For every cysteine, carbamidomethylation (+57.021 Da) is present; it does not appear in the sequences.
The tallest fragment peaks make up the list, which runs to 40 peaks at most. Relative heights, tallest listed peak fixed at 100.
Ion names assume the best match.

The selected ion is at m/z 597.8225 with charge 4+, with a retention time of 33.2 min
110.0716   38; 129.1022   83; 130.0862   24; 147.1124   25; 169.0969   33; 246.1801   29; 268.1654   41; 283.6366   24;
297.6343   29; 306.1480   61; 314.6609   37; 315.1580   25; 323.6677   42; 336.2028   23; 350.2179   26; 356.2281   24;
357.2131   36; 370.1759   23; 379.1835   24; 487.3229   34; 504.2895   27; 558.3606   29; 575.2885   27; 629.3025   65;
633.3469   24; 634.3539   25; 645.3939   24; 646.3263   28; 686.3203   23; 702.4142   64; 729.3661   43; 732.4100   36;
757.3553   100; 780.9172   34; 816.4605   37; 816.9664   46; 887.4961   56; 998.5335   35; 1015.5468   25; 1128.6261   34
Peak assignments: imm. H at 110.0716; y1-H2O at 129.1022; y1-NH3 at 130.0862; y1 at 147.1124; int. PA at 169.0969; y2 at 246.1801; int. PAV at 268.1654; b6-H2O^2 at 306.1480; b6^2 at 315.1580; int. VVH at 336.2028; int. VHL at 350.2179; y3-H2O at 356.2281; y3-NH3 at 357.2131; b7-H2O^2 at 370.1759; b7^2 at 379.1835; y4 at 487.3229; int. PAVVH at 504.2895; y5 at 558.3606; b6 at 629.3025; y12^2 at 633.3469; y6 at 645.3939; y7 at 702.4142; a7 at 729.3661; y14^2 at 732.4100; b7 at 757.3553; y16^2 at 816.4605; y16^2 isotope at 816.9664; y9 at 887.4961; y10-NH3 at 998.5335; y10 at 1015.5468; y11 at 1128.6261
Peptide call: AGTRENQPAVVHLQGQGSAIQVK
Match confidence: near certain, 99%
Chemical formula: C101H170N34O33
Calculated mass: 2387.2670 Da
Intensity explained: 82%
Cleavages seen: 13 of 22
Organism: Homo sapiens
Precursor neutral mass: 2387.261 Da

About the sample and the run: The origin of the sample is Homo sapiens. enzyme=trypsin. Peptides were fragmented with HCD.